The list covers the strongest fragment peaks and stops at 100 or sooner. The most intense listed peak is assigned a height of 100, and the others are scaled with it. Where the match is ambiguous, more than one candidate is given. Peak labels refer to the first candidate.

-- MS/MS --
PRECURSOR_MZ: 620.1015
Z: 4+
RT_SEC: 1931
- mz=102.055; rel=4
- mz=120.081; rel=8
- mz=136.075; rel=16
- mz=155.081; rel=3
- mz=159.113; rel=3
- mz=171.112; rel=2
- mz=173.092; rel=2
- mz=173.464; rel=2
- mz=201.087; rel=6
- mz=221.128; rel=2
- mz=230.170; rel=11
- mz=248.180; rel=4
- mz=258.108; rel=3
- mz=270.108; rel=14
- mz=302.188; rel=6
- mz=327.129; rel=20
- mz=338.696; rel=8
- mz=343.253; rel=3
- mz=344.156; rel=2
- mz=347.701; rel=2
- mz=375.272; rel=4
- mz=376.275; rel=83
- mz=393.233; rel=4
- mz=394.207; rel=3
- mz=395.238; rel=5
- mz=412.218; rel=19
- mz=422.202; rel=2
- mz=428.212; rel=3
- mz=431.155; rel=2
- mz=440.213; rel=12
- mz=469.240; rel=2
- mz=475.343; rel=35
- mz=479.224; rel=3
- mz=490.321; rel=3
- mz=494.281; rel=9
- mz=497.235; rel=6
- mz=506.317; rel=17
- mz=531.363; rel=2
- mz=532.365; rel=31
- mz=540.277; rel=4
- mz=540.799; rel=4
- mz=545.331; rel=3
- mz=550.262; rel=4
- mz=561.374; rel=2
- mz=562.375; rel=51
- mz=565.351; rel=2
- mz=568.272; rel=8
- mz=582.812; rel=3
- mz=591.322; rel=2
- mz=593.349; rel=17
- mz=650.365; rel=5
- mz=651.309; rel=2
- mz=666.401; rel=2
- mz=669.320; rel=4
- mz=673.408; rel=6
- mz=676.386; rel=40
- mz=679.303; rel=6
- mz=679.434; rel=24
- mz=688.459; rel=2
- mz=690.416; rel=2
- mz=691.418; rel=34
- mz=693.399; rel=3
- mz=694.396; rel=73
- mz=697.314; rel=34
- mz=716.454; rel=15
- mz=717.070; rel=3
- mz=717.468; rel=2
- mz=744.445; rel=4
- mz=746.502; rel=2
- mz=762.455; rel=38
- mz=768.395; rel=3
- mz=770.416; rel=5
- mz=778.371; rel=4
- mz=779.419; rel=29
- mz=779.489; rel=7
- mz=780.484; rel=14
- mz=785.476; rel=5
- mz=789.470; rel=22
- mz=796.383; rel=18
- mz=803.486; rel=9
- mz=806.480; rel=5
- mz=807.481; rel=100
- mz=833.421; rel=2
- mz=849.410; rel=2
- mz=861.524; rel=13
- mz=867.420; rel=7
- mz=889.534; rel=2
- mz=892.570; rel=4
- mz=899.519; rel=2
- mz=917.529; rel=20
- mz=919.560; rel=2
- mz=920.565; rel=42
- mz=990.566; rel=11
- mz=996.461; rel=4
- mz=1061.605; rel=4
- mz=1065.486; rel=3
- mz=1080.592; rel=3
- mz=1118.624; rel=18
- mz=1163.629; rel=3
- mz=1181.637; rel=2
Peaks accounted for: 102.055 -> imm. E, 136.075 -> imm. Y, 155.081 -> int PG, 171.112 -> int GI, 173.092 -> int AE-CO, 201.087 -> int AE, 230.170 -> whole tag, 258.108 -> int GAE, 270.108 -> int PGD, 327.129 -> int PGDG, 376.275 -> y1, 393.233 -> b1, 440.213 -> int PGDGI, 475.343 -> y2, 494.281 -> b2, 497.235 -> int PGDGIG, 562.375 -> y3, 565.351 -> a3, 593.349 -> b3, 666.401 -> a4, 673.408 -> y4-H2O, 676.386 -> b4-H2O, 691.418 -> y4, 694.396 -> b4, 744.445 -> y5-H2O, 762.455 -> y5, 770.416 -> y14-H2O(2+), 779.419 -> y14(2+), 779.489 -> a5, 789.470 -> b5-H2O, 807.481 -> b5, 861.524 -> y6, 892.570 -> a6, 920.565 -> b6, 990.566 -> y7, 1061.605 -> y8, 1118.624 -> y9
Proposed peptide: (+229.16)-YTVTLIPGDGIGAEVAESVK(+229.16) (confidence 0.99)
Formula: C106[13C]8H187N23[15N]2O35 | Monoisotopic mass: 2476.3831 Da | Share of listed intensity explained: 66% | Bond coverage: 15 of 19 | Organism: Chaetomium thermophilum | Precursor neutral mass: 2476.377 Da

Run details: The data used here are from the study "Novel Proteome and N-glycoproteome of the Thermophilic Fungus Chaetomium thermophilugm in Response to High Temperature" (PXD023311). Species of origin: Thermochaetoides thermophila. The digesting enzyme was trypsin. Instrument and fragmentation method: Q Exactive Plus, HCD.